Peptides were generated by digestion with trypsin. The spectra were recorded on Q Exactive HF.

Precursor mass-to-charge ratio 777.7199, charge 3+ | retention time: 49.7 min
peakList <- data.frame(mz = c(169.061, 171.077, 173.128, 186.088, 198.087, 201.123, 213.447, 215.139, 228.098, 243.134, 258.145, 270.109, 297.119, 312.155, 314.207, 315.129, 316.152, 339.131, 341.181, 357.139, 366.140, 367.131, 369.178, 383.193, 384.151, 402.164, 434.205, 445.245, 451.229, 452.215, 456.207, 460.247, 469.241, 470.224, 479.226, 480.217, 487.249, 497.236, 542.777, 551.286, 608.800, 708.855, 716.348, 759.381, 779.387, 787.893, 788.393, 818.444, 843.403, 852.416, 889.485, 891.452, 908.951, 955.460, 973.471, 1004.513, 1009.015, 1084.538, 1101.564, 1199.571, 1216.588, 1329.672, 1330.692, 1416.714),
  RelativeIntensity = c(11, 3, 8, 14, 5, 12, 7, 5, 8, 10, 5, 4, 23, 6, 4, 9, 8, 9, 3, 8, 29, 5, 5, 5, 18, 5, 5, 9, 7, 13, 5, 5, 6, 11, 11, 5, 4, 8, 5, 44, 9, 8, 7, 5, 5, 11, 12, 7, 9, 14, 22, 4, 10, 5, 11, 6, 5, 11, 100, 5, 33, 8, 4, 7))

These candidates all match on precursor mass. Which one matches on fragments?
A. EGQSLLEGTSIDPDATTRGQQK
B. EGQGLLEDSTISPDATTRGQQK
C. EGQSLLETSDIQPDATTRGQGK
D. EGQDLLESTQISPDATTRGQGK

A = EGQSLLEGTSIDPDATTRGQQK. b and y ions that find a matching peak: 19 for A, 9 for B, 8 for C and 4 for D.

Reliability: 99%
Peaks accounted for: 169.06 -> b2-H2O, 173.13 -> internal-SL-CO, 186.09 -> internal-GQ, 201.12 -> internal-SL, 215.14 -> internal-LE-CO, 243.13 -> internal-LE, 258.15 -> y2-NH3, 297.12 -> b3-H2O, 314.21 -> internal-SLL, 315.13 -> b3, 316.15 -> internal-SID, 384.15 -> b4-H2O, 402.16 -> b4, 445.25 -> y8²⁺, 460.25 -> y4, 497.24 -> b5-H2O, 542.78 -> y10-NH3²⁺, 551.29 -> y10²⁺, 608.80 -> y11²⁺, 708.86 -> y13²⁺, 759.38 -> y14²⁺, 779.39 -> y15-NH3²⁺, 787.89 -> y15²⁺, 788.39 -> y15²⁺ iso1, 818.44 -> y7, 843.40 -> y16-H2O²⁺, 852.42 -> y16²⁺, 889.49 -> y8, 908.95 -> y17²⁺, 1004.51 -> y9, 1009.02 -> y19²⁺, 1084.54 -> y10-NH3, 1101.56 -> y10, 1199.57 -> y11-NH3, 1216.59 -> y11, 1329.67 -> y12, 1416.71 -> y13